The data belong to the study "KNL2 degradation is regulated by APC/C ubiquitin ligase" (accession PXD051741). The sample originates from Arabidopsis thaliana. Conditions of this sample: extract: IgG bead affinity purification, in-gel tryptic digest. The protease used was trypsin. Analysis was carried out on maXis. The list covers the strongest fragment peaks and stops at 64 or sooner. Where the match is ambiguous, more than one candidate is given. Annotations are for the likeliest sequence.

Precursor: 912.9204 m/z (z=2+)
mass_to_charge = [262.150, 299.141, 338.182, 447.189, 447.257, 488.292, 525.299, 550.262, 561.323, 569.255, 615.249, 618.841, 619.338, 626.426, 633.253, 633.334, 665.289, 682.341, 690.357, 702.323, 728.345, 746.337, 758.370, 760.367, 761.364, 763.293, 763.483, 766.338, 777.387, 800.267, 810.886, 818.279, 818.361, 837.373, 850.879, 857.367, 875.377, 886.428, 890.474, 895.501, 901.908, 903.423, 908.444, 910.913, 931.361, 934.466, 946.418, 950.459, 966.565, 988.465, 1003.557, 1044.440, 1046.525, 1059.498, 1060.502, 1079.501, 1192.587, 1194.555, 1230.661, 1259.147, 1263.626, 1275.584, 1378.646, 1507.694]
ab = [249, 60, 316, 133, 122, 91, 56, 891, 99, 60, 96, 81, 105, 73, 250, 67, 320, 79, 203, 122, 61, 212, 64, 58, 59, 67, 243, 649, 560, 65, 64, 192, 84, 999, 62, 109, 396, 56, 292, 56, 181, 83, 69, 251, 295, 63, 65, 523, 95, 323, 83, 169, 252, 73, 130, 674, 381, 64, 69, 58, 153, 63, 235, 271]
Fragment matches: {"338.182": "y2 +YR", "550.262": "y4 +PD", "665.289": "y5 +D", "766.338": "y6 +T", "837.373": "y7 +A", "950.459": "y8 +I", "1079.501": "y9 +E", "1192.587": "y10 +L", "1263.626": "y11 +A", "1378.646": "y12 +D", "1507.694": "y13 +E", "810.886": "y14++ +I", "447.189": "b4", "633.253": "b6 +DA", "746.337": "b7 +L", "875.377": "b8 +E", "988.465": "b9 +I", "1059.498": "b10 +A", "1275.584": "b12 +TD", "569.255": "b6-CH4SO", "615.249": "b6-H2O", "682.341": "b7-CH4SO", "857.367": "b8-H2O"}
Proposed peptides:
1) GM(+15.99)IEDALEIATDPDYR	0.99
Molecular formula: C77H121N19O30S; Theoretical neutral mass: 1823.8247 Da; Error: +0.8 ppm; Intensity explained: 58%; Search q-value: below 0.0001; Order not fixed by the main ion series: G1-M2, P13-D14, Y15-R16